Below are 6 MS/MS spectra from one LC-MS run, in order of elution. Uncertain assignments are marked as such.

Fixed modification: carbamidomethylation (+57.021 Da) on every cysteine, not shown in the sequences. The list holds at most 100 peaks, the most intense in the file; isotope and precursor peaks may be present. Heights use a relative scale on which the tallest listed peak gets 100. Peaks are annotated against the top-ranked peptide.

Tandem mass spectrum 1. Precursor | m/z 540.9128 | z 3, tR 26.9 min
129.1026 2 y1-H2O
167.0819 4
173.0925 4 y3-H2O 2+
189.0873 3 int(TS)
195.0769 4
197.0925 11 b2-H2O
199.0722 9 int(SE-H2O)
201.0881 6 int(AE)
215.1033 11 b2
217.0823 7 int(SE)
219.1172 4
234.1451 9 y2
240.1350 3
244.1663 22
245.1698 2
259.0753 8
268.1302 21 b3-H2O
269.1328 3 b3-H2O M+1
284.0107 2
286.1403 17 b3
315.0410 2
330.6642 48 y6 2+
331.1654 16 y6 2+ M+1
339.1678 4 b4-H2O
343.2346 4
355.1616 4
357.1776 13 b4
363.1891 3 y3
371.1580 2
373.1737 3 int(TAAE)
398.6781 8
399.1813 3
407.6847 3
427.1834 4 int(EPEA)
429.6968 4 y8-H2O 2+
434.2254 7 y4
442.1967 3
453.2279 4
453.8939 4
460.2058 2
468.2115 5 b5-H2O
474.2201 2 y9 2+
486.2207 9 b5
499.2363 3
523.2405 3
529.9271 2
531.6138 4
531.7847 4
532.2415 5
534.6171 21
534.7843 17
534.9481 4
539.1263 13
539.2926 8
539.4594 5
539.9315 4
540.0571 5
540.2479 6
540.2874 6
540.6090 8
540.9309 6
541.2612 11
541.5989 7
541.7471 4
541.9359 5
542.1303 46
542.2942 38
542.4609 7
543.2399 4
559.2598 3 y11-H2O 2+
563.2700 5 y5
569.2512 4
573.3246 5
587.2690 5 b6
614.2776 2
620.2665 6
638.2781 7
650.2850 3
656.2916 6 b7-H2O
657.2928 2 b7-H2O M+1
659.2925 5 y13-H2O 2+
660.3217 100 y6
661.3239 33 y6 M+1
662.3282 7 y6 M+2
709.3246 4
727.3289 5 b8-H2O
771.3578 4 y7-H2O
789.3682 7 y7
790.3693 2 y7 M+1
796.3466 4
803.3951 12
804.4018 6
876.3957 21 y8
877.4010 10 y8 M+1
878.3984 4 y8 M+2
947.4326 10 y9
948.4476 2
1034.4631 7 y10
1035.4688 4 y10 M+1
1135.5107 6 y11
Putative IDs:
1. [+42.0106]-ATAAETSASEPEAESK [99%]
Protein match: Spliceosome associated factor 3, U4/U6 recycling protein (SART3, Q15020)
Protein's organism: Homo sapiens

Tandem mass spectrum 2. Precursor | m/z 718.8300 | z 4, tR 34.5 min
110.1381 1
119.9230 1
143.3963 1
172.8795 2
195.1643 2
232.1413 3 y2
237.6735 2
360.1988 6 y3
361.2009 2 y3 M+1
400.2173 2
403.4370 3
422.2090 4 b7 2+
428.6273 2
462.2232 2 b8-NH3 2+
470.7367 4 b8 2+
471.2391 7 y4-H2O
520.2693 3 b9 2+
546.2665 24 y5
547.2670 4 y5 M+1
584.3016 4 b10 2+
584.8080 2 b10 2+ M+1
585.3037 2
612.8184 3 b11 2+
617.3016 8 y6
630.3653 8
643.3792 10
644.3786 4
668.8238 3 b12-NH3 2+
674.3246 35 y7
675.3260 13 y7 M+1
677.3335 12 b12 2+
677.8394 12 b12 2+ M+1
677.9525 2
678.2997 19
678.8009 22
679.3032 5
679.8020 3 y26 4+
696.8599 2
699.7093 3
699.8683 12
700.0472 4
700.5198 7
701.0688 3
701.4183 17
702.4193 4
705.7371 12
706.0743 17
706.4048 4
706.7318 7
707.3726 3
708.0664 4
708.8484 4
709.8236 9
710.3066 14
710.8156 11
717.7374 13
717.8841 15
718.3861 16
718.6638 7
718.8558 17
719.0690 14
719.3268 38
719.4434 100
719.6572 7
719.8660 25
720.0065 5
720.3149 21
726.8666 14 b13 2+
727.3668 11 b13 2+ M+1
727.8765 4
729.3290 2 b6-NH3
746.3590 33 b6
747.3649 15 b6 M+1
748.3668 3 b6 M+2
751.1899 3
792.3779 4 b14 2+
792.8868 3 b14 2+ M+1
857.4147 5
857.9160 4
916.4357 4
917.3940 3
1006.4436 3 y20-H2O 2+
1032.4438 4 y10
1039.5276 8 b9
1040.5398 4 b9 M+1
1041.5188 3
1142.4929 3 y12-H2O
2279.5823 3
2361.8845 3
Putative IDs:
1. RPQYSNPPVQGEVMEGADN[+0.9840]QGAGEQGR [55%]
2. RPQYSNPPVQGEVMEGADNQ[+0.9840]GAGEQGR [40%]
Positional isomers that this scan does not fully resolve.
Protein match: Y-box-binding protein 1 (YBX1, P67809)
Protein's organism: Homo sapiens

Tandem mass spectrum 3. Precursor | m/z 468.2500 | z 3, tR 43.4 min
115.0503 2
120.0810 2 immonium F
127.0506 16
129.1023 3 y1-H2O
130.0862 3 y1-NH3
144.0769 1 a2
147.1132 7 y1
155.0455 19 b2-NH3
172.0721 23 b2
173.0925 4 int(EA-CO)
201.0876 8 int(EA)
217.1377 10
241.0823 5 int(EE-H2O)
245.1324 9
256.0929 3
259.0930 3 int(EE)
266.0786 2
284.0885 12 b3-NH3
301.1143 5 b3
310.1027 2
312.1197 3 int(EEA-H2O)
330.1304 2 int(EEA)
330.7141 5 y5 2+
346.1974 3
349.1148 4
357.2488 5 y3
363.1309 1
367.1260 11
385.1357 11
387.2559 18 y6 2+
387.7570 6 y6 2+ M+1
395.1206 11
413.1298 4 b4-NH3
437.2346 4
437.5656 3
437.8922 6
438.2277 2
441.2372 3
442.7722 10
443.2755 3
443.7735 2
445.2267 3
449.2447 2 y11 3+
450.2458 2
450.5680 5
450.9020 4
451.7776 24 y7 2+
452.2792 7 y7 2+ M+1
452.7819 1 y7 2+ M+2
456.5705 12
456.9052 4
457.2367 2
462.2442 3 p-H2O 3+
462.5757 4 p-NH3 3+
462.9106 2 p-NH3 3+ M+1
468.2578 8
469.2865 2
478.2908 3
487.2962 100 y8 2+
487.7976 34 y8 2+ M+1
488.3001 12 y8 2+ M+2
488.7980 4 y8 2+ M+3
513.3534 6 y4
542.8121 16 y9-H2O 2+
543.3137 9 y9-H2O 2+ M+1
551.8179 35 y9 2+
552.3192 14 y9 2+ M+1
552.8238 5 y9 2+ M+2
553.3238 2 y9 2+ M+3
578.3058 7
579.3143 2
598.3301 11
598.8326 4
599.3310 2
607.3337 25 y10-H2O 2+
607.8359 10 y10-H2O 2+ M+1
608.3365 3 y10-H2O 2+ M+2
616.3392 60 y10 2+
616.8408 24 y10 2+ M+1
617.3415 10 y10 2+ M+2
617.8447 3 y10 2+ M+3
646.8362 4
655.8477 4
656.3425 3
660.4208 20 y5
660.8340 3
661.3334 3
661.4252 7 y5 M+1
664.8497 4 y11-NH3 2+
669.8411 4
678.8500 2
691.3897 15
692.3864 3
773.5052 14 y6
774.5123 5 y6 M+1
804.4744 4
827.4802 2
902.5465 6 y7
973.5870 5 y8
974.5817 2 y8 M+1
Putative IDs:
1. GNEEAQ[+0.9840]IFRPLK [99%]
Protein match: 116 kDa U5 small nuclear ribonucleoprotein component (EFTUD2, Q15029)
Protein's organism: Homo sapiens

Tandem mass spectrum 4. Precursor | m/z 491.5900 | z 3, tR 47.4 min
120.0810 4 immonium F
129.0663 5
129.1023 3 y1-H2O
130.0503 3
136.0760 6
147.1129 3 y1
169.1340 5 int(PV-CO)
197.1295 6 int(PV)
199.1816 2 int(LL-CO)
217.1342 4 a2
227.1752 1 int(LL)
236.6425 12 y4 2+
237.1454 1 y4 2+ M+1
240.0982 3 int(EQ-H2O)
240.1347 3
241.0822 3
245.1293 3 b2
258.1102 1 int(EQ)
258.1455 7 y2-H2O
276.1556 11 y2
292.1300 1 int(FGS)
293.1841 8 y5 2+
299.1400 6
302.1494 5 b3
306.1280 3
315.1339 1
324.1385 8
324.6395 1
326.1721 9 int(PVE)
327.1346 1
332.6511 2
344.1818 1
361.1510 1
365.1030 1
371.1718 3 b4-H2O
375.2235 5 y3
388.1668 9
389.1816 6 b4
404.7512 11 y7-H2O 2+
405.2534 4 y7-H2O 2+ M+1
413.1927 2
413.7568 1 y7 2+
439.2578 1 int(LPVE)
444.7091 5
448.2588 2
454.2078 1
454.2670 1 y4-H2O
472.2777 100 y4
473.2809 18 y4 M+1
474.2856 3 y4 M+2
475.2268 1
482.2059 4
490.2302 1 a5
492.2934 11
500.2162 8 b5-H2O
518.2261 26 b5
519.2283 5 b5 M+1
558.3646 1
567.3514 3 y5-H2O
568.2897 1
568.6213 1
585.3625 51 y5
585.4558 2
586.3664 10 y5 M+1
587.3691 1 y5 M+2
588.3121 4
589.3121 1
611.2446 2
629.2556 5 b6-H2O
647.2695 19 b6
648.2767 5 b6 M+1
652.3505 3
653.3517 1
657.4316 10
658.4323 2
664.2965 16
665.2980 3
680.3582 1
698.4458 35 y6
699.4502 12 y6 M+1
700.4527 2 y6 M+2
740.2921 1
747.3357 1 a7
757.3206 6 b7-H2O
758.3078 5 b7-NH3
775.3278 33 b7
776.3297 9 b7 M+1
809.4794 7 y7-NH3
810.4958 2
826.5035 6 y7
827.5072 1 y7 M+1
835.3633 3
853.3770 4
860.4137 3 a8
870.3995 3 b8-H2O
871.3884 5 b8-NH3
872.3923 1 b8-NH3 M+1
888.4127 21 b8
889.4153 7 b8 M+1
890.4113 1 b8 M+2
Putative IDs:
1. PFGSEEQLLPVEK [90%]
Protein match: U5 small nuclear ribonucleoprotein 200 kDa helicase (SNRNP200, O75643)
Protein's organism: Homo sapiens

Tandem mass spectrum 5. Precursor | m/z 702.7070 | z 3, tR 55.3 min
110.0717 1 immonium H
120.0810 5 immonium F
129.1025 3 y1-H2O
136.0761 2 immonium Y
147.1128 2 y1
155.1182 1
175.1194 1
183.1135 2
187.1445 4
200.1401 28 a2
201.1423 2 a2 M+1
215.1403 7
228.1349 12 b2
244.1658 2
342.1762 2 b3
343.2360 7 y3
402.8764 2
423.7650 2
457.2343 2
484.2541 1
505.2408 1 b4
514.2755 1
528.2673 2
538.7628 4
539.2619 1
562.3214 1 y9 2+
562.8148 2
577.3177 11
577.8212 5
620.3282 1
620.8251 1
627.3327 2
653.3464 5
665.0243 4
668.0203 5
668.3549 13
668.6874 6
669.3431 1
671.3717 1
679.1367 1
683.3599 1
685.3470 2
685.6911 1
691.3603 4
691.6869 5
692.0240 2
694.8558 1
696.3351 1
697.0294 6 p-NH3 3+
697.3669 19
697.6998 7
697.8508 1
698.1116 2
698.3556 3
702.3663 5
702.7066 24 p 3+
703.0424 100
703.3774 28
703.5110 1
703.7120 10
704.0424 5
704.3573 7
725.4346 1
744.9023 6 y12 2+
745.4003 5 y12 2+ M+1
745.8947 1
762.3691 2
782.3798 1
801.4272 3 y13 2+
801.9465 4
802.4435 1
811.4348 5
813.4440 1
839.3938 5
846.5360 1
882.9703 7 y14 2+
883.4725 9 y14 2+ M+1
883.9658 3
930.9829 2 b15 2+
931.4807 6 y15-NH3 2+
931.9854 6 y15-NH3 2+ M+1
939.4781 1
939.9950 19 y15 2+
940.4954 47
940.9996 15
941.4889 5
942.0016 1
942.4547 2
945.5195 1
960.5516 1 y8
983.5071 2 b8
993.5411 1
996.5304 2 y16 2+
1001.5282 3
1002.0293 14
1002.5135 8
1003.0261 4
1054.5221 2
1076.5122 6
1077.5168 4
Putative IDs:
1. NLNYLHLDYN[+0.9840]FNLKPVK [75%]
2. NLNYLHLDYNFN[+0.9840]LKPVK [20%]
Positional isomers that this scan does not fully resolve.
Protein match: Pre-mRNA-processing-splicing factor 8 (PRPF8, Q6P2Q9)
Protein's organism: Homo sapiens

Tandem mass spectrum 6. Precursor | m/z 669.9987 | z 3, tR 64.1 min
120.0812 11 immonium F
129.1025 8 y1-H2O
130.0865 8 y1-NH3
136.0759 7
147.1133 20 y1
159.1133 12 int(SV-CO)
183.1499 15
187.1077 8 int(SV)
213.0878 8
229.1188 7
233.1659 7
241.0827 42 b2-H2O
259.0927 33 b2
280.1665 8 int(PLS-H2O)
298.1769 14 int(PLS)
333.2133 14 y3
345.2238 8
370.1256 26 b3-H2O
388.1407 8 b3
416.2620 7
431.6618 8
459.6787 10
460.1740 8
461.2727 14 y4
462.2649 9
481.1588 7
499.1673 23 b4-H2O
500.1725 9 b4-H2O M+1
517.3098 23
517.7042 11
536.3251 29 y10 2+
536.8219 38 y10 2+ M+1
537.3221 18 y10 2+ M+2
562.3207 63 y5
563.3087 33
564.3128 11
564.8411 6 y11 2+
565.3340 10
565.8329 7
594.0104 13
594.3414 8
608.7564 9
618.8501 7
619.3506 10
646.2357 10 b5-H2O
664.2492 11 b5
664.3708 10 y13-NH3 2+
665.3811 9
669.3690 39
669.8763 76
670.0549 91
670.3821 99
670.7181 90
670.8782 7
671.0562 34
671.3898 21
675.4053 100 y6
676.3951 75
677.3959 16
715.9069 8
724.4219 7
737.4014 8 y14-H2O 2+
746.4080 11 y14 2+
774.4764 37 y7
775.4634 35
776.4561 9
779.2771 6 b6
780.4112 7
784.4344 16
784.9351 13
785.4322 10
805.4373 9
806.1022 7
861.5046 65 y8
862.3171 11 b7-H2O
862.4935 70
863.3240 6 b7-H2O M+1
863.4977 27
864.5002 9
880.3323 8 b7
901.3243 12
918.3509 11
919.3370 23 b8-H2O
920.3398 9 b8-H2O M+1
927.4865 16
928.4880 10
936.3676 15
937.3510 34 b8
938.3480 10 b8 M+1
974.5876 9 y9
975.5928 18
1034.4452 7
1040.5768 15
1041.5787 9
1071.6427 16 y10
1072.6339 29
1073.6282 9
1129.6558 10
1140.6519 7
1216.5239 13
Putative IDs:
1. EEEEFN[+0.9840]TGPLSVLTQSVK [99%]
Protein match: Small nuclear ribonucleoprotein Sm D2 (SNRPD2, P62316)
Protein's organism: Homo sapiens

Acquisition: The material is from Homo sapiens. Digestion protease: trypsin. Fragmentation method: HCD.